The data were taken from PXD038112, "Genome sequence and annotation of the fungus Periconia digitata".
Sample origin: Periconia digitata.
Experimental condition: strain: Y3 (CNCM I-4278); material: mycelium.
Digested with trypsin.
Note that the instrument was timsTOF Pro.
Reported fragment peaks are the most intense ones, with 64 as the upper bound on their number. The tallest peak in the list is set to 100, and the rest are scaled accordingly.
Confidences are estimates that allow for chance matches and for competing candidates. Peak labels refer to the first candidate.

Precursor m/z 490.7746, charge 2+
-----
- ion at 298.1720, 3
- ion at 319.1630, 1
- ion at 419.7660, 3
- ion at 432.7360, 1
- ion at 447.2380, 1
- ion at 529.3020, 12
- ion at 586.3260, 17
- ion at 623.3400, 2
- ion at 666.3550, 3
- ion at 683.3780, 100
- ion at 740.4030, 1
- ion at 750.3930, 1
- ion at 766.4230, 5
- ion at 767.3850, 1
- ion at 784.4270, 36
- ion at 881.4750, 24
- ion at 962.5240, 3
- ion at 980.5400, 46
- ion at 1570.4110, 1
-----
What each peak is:
b3: 298.1720
y9-NH3^2: 432.7360
y5: 529.3020
y6: 586.3260
y7-NH3: 666.3550
y7: 683.3780
y8-H2O: 766.4230
y8-NH3: 767.3850
y8: 784.4270
y9: 881.4750
p: 980.5400
Rank 1: VPTPGPLSGR, very high, 99%
Calculated monoisotopic mass: 979.5451 Da; Precursor mass error: -10.6 ppm; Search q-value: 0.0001; Protein: Uncharacterized protein (PDIGIT_LOCUS8130, A0A9W4UGS7); Observed mass: 979.535 Da